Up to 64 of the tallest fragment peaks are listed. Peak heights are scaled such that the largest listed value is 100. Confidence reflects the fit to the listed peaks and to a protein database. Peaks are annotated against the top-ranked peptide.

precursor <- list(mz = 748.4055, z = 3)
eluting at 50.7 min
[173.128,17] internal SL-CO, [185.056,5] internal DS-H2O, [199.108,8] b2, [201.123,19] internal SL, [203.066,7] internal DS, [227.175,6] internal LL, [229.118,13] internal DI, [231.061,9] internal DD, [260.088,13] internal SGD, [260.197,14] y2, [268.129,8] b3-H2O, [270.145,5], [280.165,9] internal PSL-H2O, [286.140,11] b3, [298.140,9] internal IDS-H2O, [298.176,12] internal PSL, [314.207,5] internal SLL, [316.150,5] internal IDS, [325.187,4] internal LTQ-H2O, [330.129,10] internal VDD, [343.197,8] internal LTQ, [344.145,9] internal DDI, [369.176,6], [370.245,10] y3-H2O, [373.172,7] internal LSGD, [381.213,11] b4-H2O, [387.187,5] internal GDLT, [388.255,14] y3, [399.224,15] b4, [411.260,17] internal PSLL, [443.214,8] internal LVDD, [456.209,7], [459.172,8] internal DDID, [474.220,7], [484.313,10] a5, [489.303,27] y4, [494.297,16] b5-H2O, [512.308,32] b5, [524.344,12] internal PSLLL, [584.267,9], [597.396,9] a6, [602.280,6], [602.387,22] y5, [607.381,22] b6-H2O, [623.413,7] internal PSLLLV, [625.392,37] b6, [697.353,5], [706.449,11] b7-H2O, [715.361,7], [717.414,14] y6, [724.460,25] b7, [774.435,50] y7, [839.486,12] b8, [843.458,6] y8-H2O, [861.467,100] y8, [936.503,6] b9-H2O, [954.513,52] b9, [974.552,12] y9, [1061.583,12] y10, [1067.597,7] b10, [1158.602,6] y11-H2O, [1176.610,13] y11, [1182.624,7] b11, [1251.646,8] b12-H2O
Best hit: TPSLLLVDDIDSLSGDLTQLK
Confidence: 0.99
Mods: none | Molecular formula: C98H167N23O36 | Calculated monoisotopic mass: 2242.1944 Da | Mass error: +0.1 ppm | Intensity explained: 94% | Backbone bonds with an ion: 18 of 20 | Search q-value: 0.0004 | Protein match: DnaJ homolog subfamily C member 16 (PF3D7_1108700, Q8IIR6) | Residues: 351-371 | Taxon: Plasmodium falciparum | Residues whose order the peaks leave open: T1-P2, L20-K21

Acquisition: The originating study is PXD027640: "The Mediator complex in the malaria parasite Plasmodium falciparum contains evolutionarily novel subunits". Sample source (organism): Plasmodium falciparum 3D7. Experimental condition: strain: 3D7; genotype: PfMed31 HA-tagged; treatment: bait: PfMed31-HA. The protease here was trypsin. Instrument: Q Exactive.